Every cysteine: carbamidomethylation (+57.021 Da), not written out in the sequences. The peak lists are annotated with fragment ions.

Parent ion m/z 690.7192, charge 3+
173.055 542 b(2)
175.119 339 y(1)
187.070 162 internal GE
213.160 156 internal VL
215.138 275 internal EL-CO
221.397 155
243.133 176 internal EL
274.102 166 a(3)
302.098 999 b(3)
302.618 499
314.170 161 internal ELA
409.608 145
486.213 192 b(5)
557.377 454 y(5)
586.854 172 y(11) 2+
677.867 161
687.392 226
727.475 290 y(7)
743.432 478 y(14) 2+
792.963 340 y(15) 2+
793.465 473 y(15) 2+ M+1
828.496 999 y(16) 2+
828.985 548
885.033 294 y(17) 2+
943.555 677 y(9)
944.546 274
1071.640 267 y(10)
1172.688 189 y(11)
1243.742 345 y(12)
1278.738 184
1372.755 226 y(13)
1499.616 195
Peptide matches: {"DGELAVLEATKDTGLGIVLR": "99%"}
Chemical formula: C90H156N24O31
Error: -0.5 ppm
Share of listed intensity explained: 78%
Bond coverage: 13 of 19
Residues the ladder does not order: D1-G2, D12-T13, G14-L15, G16-L19

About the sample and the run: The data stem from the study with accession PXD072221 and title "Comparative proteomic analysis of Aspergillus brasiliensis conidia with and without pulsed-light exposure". Material from Aspergillus brasiliensis CBS 101740 was analysed. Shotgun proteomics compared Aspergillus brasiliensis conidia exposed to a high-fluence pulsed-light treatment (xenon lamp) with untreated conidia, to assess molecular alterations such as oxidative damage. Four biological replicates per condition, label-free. The sample: strain: CBS 101740; material: conidia; treatment: untreated control; dose: 0 J/cm2. Proteolytic enzyme: trypsin. Acquisition instrument: Q Exactive HF.